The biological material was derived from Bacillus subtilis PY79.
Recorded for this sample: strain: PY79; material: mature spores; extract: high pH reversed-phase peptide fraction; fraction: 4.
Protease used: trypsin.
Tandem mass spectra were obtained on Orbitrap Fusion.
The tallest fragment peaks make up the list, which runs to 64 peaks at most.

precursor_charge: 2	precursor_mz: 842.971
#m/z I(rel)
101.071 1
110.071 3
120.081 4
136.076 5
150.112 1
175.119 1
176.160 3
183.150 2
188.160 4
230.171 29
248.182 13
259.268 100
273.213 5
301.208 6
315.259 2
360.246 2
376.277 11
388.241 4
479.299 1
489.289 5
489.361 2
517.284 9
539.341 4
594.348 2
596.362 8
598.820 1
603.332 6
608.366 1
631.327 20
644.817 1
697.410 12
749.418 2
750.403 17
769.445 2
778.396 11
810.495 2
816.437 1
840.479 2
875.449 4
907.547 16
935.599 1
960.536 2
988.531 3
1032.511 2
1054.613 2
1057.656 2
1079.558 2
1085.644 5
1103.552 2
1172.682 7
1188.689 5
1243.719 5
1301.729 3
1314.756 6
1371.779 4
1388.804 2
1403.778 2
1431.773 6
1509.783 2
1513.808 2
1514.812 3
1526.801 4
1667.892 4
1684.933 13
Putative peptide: (tmt)-ASENFPITGYK(tmt)
P(correct): 99%
Modifications: a TMT 6/10/11-plex tag on the N-terminus and a TMT 6/10/11-plex tag on K11
Molecular formula: C72[13C]8H123N15[15N]2O22
Theoretical neutral mass: 1683.9238 Da
Matched intensity: 48%
Backbone bonds with an ion: 10 of 10
Protein's organism: Bacillus subtilis
Neutral mass: 1683.927 Da
Order not fixed by the main ion series: none
Fragment ions: 376.277 y(1); 539.341 y(2); 596.362 y(3); 697.410 y(4); 810.495 y(5); 907.547 y(6); 1054.613 y(7); 301.208 b(1); 388.241 b(2); 517.284 b(3); 631.327 b(4); 778.396 b(5); 875.449 b(6); 988.531 b(7); 273.213 a(1); 360.246 a(2); 489.289 a(3); 603.332 a(4); 750.403 a(5); 960.536 a(7); 1684.933 prec; 120.081 F immonium; 136.076 Y immonium; 230.171 intact tag
Probable co-eluting peptide: (tmt)-K(tmt)QNQQSAAGQGQFGTEFASETNAQQVR (4+, m/z 842.93): 175.119 y(1); 816.437 y(7); 1032.511 y(9); 1085.644 b(5); 1103.552 y(10); 1172.682 b(6); 1243.719 b(7); 1314.756 b(8); 1371.779 b(9)